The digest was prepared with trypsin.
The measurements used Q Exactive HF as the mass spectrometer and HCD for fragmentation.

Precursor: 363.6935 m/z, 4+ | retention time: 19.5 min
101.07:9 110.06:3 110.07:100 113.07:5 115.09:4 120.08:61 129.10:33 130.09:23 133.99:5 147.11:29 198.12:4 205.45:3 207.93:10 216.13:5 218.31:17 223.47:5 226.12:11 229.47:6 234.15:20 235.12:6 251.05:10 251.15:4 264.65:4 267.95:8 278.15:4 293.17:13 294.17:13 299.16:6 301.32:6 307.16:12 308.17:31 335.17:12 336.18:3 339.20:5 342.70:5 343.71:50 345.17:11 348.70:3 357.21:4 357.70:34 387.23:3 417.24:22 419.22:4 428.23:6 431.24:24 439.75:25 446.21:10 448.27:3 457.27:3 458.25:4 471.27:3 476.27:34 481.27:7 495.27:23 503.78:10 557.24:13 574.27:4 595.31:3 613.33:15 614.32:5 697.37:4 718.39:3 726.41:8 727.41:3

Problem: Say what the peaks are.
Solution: immonium Q = 101.07; immonium F = 120.08; y1-H2O = 129.10; y1-NH3 = 130.09; y1 = 147.11; b4²⁺ = 264.65; y2 = 278.15; b5-H2O²⁺ = 299.16; b5²⁺ = 308.17; y3 = 335.17; b6-H2O²⁺ = 348.70; b6²⁺ = 357.70; b7²⁺ = 431.24; y4-NH3 = 446.21; b8²⁺ = 495.27; y5-NH3 = 574.27; b6-NH3 = 697.37

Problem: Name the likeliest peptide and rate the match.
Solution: {"TRRNSVFQQGMK": 0.99}

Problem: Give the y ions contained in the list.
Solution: y1, y2 and y3.

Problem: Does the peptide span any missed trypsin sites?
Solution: 2 (after R2 and R3).

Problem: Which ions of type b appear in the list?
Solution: b4, b5, b6, b7 and b8.